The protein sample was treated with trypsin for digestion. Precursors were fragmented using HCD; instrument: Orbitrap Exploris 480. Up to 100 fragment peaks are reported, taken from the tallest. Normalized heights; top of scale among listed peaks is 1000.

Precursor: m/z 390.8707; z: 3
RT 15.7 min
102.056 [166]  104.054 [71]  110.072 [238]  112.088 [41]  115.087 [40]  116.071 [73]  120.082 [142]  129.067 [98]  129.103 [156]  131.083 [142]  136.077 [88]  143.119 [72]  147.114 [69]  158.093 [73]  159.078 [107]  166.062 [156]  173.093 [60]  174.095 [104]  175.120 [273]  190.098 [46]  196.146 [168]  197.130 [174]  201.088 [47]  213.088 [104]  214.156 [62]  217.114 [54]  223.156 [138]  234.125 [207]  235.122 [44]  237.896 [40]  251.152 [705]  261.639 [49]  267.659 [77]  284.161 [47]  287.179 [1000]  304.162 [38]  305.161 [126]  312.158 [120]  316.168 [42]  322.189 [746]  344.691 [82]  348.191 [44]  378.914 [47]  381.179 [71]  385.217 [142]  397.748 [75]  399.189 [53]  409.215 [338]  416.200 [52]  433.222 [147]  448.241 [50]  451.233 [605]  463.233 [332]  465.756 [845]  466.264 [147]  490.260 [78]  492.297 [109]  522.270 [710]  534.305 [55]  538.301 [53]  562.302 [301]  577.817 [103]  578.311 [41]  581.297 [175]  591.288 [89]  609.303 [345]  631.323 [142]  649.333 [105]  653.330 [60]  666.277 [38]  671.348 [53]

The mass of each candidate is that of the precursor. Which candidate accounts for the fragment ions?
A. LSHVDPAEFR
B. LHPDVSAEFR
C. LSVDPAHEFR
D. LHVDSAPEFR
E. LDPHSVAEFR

B; LHPDVSAEFR. Totals of matched b and y ions: 6 for A, 10 for B, 3 for C, 5 for D and 7 for E.

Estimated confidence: 99%
Assigned peaks:
mz,ion
175.120,y1
322.189,y2
451.233,y3
522.270,y4
261.639,y4²⁺
609.303,y5
251.152,b2
463.233,b4
562.302,b5
649.333,b6
158.093,y1-NH3
305.161,y2-NH3
433.222,y3-H2O
217.114,y3-H2O²⁺
591.288,y5-H2O
631.323,b6-H2O
316.168,b6-H2O²⁺
223.156,a2
534.305,a5
131.083,int. SA-CO
159.078,int. SA
173.093,int. AE-CO
201.088,int. AE
213.088,int. PD
235.122,int. HP
312.158,int. PDV
399.189,int. PDVS
102.056,imm E
110.072,imm H
112.088,imm R-NH3
120.082,imm F